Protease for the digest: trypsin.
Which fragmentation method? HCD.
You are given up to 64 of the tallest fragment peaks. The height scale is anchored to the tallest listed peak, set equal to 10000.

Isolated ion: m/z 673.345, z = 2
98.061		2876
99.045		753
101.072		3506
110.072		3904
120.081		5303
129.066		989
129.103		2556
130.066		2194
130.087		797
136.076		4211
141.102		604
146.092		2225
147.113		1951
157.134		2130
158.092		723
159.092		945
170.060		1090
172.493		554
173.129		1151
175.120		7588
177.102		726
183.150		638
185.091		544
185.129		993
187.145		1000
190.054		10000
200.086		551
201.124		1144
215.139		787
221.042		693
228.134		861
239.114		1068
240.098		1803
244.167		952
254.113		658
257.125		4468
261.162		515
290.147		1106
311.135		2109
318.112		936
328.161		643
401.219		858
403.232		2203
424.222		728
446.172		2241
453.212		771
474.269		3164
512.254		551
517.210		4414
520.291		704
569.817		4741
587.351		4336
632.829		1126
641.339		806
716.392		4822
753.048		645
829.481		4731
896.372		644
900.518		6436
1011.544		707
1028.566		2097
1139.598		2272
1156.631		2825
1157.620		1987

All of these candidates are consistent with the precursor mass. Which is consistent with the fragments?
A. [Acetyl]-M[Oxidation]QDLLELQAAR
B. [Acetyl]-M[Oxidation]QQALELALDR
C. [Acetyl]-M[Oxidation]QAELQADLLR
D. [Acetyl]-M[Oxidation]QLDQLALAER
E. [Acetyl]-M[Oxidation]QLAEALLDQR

B, sequence [Acetyl]-M[Oxidation]QQALELALDR.

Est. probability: 99%
Assignments: 101.07 = Q immonium, 157.13 = internal AL-CO, 158.09 = y1-NH3+, 175.12 = y1+, 185.13 = internal AL, 190.05 = b1+, 254.11 = b2-CH4SO+, 257.13 = internal QQ, 290.15 = y2+, 318.11 = b2+, 328.16 = internal QQA, 403.23 = y3+, 446.17 = b3+, 453.21 = b4-CH4SO+, 474.27 = y4+, 517.21 = b4+, 569.82 = y10-H2O++, 587.35 = y5+, 716.39 = y6+, 829.48 = y7+, 900.52 = y8+, 1011.54 = y9-NH3+, 1028.57 = y9+, 1139.60 = y10-NH3+, 1156.63 = y10+